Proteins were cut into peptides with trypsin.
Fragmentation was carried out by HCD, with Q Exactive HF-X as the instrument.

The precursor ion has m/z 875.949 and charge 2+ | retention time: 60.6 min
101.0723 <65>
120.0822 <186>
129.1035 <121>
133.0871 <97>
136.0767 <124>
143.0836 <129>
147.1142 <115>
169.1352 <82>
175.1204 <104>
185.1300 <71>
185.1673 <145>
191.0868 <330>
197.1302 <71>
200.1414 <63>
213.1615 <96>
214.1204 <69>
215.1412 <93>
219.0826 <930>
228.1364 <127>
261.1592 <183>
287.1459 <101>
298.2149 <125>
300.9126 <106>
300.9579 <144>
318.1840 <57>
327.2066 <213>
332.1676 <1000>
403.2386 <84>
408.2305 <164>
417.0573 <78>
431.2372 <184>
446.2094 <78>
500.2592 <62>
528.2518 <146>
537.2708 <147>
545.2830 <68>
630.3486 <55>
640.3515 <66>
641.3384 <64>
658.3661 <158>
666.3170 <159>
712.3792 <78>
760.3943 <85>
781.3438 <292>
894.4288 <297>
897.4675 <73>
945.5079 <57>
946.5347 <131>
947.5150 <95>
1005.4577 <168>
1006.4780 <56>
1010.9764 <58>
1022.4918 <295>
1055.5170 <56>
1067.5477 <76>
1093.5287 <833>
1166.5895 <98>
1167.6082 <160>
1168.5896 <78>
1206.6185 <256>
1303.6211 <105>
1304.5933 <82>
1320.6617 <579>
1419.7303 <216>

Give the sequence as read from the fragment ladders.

A precursor at m/z 875.949 with charge 2+ means a neutral mass of 1749.883 Da.

The y ladder begins at 19.018 (water plus a proton) and is read from the C-terminus:
y1 147.1142: +128.0964 = K
y2 261.1592: +114.0450 = N
y3 408.2305: +147.0713 = F
y4 537.2708: +129.0403 = E
y5 666.3170: +129.0462 = E
y6 781.3438: +115.0268 = D
y7 894.4288: +113.0850 = L/I
y8 1022.4918: +128.0630 = Q
y9 1093.5287: +71.0369 = A
y10 1206.6185: +113.0898 = L/I
y11 1320.6617: +114.0432 = N
y12 1419.7303: +99.0686 = V
Intact peptide (MH+) less the final y ion: 331.16 = an unread stretch

In the b series, reading runs from the N-terminus and begins at a proton (1.007):
b2 219.0826: +218.0753 = a gap, perhaps A + M(+15.99), or M + S
b3 332.1676: +113.0850 = L/I
b4 431.2372: +99.0696 = V
b5 545.2830: +114.0458 = N
b6 658.3661: +113.0831 = L/I

Together the steps give {218.0753}LVNLAQLDEEFNK, with each open stretch written as its mass. Mass does not tell L from I, so L stands for either.

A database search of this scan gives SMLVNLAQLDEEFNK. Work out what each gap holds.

218.0753 = SM (calculated 218.073)
Calculated mass 1749.861 Da; observed 1749.883 Da.

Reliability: very high
Annotated peaks: y(1) at 147.1142, y(2) at 261.1592, y(3) at 408.2305, y(4) at 537.2708, y(5) at 666.3170, y(6) at 781.3438, y(7) at 894.4288, y(8) at 1022.4918, y(9) at 1093.5287, y(10) at 1206.6185, y(11) at 1320.6617, y(12) at 1419.7303, b(2) at 219.0826, b(3) at 332.1676, b(4) at 431.2372, b(5) at 545.2830, b(6) at 658.3661, y(1)-H2O at 129.1035, y(8)-NH3 at 1005.4577, y(11)-NH3 at 1303.6211, b(5)-NH3 at 528.2518, b(6)-H2O at 640.3515, b(6)-NH3 at 641.3384, b(7)-NH3 at 712.3792, a(2) at 191.0868, internal-LA at 185.1300, internal-LV-CO at 185.1673, internal-NL-CO at 200.1414, internal-LV at 213.1615, internal-VN at 214.1204, internal-NL at 228.1364, internal-LVN at 327.2066, immonium Q at 101.0723, immonium F at 120.0822